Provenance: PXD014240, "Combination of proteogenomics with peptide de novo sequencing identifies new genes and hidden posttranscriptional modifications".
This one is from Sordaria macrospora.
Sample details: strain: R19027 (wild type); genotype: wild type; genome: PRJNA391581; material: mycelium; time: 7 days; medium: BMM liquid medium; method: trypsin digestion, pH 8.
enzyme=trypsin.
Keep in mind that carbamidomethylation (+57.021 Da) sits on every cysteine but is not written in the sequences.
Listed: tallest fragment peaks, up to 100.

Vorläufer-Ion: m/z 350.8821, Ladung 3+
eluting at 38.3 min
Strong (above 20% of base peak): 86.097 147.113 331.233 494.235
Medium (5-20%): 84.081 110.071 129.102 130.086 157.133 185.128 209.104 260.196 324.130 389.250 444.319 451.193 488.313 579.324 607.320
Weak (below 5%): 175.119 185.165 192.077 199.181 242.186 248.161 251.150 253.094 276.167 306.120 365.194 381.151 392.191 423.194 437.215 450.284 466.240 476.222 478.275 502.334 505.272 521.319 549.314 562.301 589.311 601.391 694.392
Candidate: AHDIGLIAIK (prob. 0.99)
Modifications: none
Chemical formula: C48H83N13O13
Theoretical neutral mass: 1049.6233 Da
Backbone bonds with an ion: 8 of 9
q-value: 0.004
Taxon: Sordaria macrospora
Observed mass: 1049.624 Da
Residues whose order the peaks leave open: A1-H2
Assignments:
- 84.081: imm. K-NH3
- 86.097: imm. L/I
- 110.071: imm. H
- 129.102: y1-H2O
- 130.086: y1-NH3
- 147.113: y1
- 157.133: internal IA-CO
- 185.128: internal IA
- 209.104: b2
- 242.186: y2-H2O
- 253.094: internal HD
- 260.196: y2
- 306.120: b3-H2O
- 324.130: b3
- 331.233: y3
- 437.215: b4
- 444.319: y4
- 466.240: a5
- 476.222: b5-H2O
- 494.235: b5
- 579.324: a6
- 589.311: b6-H2O
- 607.320: b6